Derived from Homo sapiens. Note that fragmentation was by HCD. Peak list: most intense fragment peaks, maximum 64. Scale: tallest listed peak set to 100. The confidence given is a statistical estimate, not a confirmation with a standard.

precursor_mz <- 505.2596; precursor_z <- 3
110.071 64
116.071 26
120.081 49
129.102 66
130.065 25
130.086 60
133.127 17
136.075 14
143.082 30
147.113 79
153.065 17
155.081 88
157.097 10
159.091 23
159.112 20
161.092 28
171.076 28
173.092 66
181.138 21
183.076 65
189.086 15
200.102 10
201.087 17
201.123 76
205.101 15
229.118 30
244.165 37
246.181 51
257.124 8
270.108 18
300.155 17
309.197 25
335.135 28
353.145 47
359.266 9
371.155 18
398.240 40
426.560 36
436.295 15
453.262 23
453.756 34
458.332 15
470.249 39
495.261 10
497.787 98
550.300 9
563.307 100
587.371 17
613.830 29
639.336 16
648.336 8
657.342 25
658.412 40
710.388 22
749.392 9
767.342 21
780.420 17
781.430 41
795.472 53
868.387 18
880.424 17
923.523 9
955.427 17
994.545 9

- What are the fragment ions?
  147.113 y1 +K
246.181 y2 +V
359.266 y3 +L
458.332 y4 +V
587.371 y5 +E
658.412 y6 +A
795.472 y7 +H
398.240 y7^2+
923.523 y8 +Q
497.787 y9^2+ +A
563.307 y10^2+ +M
613.830 y11^2+ +T
657.342 y12^2+ +S
201.087 b2 +EA
129.102 y1-H2O
130.086 y1-NH3
453.262 y8-H2O^2+
453.756 y8-NH3^2+
648.336 y12-H2O^2+
183.076 b2-H2O
270.108 b3-H2O
371.155 b4-H2O
173.092 a2
161.092 int. ST-CO
171.076 int. ST-H2O
189.086 int. ST
200.102 int. AQ
201.123 int. EV-CO
229.118 int. EV
300.155 int. AEV
110.071 H immonium

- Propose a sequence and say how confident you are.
  1. EASTMAQHAEVLVK (high)

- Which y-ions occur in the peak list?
  y1, y2, y3, y4, y5, y6, y7, y8, y9, y10, y11 and y12.

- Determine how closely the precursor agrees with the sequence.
  The computed m/z is 505.2608; the error is therefore -2.4 ppm.

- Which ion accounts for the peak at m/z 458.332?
  The identity of the m/z 458.332 peak is y4: the last 4 residues (VLVK), charge 1+.

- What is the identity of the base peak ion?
  Ion: y10^2+. m/z: 563.307. Corresponds to the last 10 residues (MAQHAEVLVK), charge 2+.